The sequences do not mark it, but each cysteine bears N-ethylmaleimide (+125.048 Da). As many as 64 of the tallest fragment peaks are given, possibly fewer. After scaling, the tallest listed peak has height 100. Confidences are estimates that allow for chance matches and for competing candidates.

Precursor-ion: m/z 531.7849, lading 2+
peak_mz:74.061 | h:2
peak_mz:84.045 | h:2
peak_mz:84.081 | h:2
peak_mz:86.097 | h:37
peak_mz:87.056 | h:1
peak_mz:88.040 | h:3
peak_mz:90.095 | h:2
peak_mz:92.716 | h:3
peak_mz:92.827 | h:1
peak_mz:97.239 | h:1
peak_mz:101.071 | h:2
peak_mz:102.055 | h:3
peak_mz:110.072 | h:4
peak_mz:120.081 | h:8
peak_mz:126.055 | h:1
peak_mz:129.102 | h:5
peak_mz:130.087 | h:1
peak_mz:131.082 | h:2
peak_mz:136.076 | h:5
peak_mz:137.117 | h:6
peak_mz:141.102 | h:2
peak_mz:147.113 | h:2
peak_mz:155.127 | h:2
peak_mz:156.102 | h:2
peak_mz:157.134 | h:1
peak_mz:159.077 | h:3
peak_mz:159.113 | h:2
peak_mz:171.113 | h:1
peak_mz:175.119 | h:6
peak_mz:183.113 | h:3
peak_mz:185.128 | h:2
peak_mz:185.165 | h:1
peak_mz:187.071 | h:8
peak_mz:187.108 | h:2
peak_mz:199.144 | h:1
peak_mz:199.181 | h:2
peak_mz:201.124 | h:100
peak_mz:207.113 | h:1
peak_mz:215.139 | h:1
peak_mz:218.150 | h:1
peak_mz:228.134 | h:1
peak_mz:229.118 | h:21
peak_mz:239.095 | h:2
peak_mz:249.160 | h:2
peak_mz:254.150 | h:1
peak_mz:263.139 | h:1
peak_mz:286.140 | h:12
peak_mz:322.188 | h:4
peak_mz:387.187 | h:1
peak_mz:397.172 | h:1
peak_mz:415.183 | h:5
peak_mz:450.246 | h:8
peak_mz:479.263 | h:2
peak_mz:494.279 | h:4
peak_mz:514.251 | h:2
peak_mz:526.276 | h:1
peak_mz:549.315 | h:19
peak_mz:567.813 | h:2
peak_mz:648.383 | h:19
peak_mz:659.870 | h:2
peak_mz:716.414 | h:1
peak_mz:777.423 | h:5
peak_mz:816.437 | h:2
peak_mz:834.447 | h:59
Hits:
#1 DIGEVVQFR [99%]
PTMs: none
Molecular formula: C47H75N13O15
Calculated monoisotopic mass: 1061.5506 Da
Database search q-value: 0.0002
Measured neutral mass: 1061.555 Da
Order not shown by the fragments: D1-I2
Labelled peaks:
imm. E-H2O 84.045
imm. L/I 86.097
a1 88.040
imm. Q 101.071
imm. E 102.055
imm. F 120.081
internal GE-CO 159.077
internal IG 171.113
y1 175.119
internal GE 187.071
internal VV 199.144
a2 201.124
internal VQ 228.134
b2 229.118
b3 286.140
y2 322.188
a4 387.187
b4-H2O 397.172
b4 415.183
y3 450.246
b5 514.251
y4 549.315
y5 648.383
y6 777.423
y7-H2O 816.437
y7 834.447

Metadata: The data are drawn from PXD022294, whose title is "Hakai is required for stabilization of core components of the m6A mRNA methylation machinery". The analysed material came from Drosophila melanogaster. Sample details: strain: S2R+; material: cells; silac mix: Hakai knockdown (heavy) vs lacZ control knockdown (light), forward. The proteins were cleaved with trypsin. MS instrument: Q Exactive Plus | fragmentation: HCD.